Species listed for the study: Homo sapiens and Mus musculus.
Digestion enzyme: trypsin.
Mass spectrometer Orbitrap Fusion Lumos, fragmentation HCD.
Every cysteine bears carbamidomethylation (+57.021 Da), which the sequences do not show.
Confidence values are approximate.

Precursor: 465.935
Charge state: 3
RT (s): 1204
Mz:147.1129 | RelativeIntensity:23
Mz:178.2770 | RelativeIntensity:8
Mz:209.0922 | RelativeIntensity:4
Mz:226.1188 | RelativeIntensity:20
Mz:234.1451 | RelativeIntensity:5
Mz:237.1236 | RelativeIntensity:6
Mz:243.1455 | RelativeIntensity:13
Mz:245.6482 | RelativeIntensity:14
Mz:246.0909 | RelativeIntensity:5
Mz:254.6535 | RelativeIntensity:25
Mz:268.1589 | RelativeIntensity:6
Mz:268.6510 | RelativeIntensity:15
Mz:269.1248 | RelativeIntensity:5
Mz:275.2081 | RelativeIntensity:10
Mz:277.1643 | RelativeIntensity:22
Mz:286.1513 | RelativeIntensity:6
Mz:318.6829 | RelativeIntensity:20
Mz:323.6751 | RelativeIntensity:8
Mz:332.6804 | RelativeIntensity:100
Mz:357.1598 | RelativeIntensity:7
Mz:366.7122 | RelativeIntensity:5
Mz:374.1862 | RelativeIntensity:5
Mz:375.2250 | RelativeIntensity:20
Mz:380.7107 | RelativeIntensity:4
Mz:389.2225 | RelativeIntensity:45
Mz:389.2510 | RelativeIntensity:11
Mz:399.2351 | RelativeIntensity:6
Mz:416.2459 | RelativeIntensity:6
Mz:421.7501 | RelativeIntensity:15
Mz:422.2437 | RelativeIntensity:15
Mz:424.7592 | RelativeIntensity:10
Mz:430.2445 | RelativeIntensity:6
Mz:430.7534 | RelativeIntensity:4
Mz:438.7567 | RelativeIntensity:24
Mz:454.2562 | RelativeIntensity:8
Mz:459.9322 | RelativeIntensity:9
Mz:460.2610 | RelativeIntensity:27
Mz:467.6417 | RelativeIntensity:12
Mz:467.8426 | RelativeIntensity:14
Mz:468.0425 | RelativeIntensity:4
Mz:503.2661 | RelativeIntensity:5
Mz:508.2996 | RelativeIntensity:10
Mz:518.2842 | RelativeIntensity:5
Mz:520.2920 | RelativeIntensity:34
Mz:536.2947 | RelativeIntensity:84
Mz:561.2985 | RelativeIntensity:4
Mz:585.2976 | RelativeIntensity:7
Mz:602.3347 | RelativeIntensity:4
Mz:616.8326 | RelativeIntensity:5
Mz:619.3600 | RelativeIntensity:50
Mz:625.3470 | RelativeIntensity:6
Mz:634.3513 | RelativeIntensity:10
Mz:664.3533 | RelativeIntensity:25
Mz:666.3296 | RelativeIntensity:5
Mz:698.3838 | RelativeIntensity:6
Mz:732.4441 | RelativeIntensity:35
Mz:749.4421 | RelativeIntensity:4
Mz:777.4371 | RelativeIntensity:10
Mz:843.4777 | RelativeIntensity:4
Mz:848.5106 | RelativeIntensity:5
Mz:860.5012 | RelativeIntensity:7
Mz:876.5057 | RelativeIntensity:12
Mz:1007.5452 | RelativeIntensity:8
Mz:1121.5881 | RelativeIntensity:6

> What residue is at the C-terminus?
Lysine (K)

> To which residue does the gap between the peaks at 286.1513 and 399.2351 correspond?
They sit 113.0838 apart, and that matches leucine or isoleucine (L/I) (residue mass 113.0841).

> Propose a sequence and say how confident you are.
ERLHQLVMNKK
Confidence: 0.99

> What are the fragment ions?
147.1129 y1, 243.1455 int(NK), 246.0909 int(MN), 268.6510 b4²⁺, 269.1248 b2-NH3, 275.2081 y2, 286.1513 b2, 323.6751 b5-H2O²⁺, 332.6804 b5²⁺, 374.1862 int(MNK), 380.7107 b6-NH3²⁺, 389.2225 b6²⁺, 389.2510 y3, 399.2351 b3, 422.2437 y7-NH3²⁺, 430.2445 b7-NH3²⁺, 430.7534 y7²⁺, 438.7567 b7²⁺, 459.9322 precursor-H2O³⁺, 460.2610 precursor-NH3³⁺, 503.2661 y4-NH3, 508.2996 a4, 518.2842 b4-H2O, 520.2920 y4, 536.2947 b4, 561.2985 b9²⁺, 602.3347 y5-NH3, 616.8326 b10-NH3²⁺, 619.3600 y5, 625.3470 b10²⁺, 664.3533 b5, 732.4441 y6, 749.4421 a6, 777.4371 b6, 843.4777 y7-NH3, 848.5106 a7, 860.5012 y7, 876.5057 b7, 1007.5452 b8, 1121.5881 b9

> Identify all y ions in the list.
y1, y2, y3, y4, y5, y6 and y7.

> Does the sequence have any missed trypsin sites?
2; cleavage was missed after R2 and K10.